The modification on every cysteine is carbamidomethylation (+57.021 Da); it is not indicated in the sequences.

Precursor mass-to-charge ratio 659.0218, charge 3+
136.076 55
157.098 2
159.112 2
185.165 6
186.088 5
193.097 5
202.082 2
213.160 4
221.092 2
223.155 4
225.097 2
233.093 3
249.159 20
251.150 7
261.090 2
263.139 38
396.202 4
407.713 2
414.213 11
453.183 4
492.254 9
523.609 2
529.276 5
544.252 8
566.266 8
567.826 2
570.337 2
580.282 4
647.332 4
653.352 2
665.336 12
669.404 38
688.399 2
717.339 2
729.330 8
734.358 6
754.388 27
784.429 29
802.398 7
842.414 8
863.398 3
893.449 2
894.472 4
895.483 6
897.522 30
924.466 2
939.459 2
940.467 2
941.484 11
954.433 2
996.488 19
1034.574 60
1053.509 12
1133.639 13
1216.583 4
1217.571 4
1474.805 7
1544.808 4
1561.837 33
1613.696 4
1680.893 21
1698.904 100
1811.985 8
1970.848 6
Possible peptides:
1. YLHSNNIVHLDVRPANL: 99%
Elemental formula: C88H139N27O25 | Monoisotopic mass: 1974.0435 Da | Precursor error: +0.0 ppm | Share of listed intensity explained: 69% | Backbone bonds with an ion: 12 of 16 | Protein: Protein kinase domain-containing protein (NEMVEDRAFT_v1g205307, A7S1E1) | Species: Nematostella vectensis | Observed mass: 1974.044 Da | Specificity: one end was not made by the enzyme | Stretches of unproven order: P14-L17
Peak assignments: [(136.076, "Imm-Y"), (185.165, "internal IV-CO"), (186.088, "internal AN"), (202.082, "internal SN"), (213.160, "internal IV"), (223.155, "internal LH-CO"), (225.097, "internal HS"), (249.159, "a2"), (251.150, "internal LH"), (396.202, "b3-H2O"), (414.213, "b3"), (453.183, "internal HSNN"), (570.337, "y5"), (653.352, "p-NH3+++"), (669.404, "y6"), (729.330, "b6"), (784.429, "y7"), (842.414, "b7"), (897.522, "y8"), (924.466, "b8-NH3"), (941.484, "b8"), (1034.574, "y9"), (1133.639, "y10"), (1474.805, "y13"), (1544.808, "b13-NH3"), (1561.837, "b13"), (1680.893, "y15-H2O"), (1698.904, "y15"), (1811.985, "y16")]

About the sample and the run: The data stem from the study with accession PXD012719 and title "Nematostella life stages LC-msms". Organism(s): Nematostella vectensis. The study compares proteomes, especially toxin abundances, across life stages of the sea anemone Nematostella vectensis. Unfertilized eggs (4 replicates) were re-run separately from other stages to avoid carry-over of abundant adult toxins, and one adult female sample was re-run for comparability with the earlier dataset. Proteins were cut into peptides with trypsin. The mass spectrometer was Q Exactive. These are deconvoluted peaks, so an ion of higher charge, the precursor included, can appear at its 1+ m/z.